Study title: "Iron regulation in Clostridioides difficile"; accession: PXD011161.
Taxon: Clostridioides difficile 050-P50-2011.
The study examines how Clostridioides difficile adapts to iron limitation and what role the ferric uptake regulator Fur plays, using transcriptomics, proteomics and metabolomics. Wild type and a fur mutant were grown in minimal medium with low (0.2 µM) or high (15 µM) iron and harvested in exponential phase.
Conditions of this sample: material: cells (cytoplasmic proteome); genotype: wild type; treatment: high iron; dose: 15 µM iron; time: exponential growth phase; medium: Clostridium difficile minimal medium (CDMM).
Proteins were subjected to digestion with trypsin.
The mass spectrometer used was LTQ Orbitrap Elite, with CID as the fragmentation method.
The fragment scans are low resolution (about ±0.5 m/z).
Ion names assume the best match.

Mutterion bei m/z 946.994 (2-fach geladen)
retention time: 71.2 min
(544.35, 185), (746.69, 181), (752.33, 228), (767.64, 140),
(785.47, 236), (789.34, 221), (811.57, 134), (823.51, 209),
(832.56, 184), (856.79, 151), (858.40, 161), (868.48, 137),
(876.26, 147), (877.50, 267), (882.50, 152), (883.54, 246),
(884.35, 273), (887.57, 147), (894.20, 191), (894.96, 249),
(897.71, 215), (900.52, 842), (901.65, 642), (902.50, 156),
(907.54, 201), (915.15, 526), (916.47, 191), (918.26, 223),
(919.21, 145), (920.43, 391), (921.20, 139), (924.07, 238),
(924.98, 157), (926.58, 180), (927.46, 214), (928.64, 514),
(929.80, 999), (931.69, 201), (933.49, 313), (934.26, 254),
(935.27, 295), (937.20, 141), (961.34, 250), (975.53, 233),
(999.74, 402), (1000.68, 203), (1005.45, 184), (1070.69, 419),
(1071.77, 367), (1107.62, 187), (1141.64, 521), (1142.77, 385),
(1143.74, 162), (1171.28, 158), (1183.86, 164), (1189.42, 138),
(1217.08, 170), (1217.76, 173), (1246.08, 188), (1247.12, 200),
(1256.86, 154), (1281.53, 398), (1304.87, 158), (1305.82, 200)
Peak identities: 544.35 [y5], 785.47 [y8 +AGI], 900.52 [y9 +D], 999.74 [y10 +V], 1070.69 [y11 +A], 1141.64 [y12 +A], 1304.87 [y13 +Y], 752.33 [b6], 823.51 [b7 +A], 882.50 [y9-H2O], 975.53 [b9-H2O], 1000.68 [y10 isotope], 1142.77 [y12 isotope]
Possible sequences:
* IVN[Deamidated]M[Oxidation]NYAAVDAGINALVK: weak
* IVNM[Oxidation]N[Deamidated]YAAVDAGINALVK: very weak
Neutral mass: 1891.973 Da